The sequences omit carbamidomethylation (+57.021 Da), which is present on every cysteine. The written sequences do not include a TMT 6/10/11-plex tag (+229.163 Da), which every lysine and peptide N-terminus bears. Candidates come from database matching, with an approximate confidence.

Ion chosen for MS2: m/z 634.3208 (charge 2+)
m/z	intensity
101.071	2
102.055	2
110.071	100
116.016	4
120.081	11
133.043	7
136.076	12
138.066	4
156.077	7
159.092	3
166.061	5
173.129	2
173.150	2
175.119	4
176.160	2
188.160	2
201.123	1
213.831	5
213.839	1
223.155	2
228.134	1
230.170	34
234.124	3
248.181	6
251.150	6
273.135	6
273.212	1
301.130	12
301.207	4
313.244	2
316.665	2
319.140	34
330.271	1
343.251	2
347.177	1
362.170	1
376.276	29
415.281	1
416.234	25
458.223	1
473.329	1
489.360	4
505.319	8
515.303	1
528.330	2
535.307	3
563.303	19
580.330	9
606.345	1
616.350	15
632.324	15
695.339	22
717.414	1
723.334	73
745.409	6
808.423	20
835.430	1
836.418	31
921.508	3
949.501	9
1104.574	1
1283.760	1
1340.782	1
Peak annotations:
y2 +HY 319.140
b1 +A 301.207
b2 +D 416.234
b3 +F 563.303
b4 +C 723.334
b5 +I 836.418
b6 +I 949.501
y2-H2O 301.130
a1 273.212
a3 535.307
a4 695.339
a5 808.423
a6 921.508
internal IH-CO 223.155
internal IH 251.150
imm. H 110.071
imm. F 120.081
imm. C(cam) 133.043
imm. Y 136.076
whole tag 230.170
Putative IDs:
  ADFCIIHY, 95%
Modified residues: only the fixed ones | Elemental formula: C56[13C]4H87N12[15N]O15S | Monoisotopic mass: 1266.6270 Da | Error: +0.0 ppm | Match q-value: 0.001 | Stretches of unproven order: H7-Y8

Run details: The sample originates from Homo sapiens. Conditions of this sample: material: esophageal biopsy; multiplexed: Barrett's esophagus, paired adjacent normal and non-Barrett's control biopsies. Peptides were generated by digestion with trypsin. MS used: Q Exactive HF-X. Where isotope peaks gave a fragment's charge, it was converted to its singly charged m/z.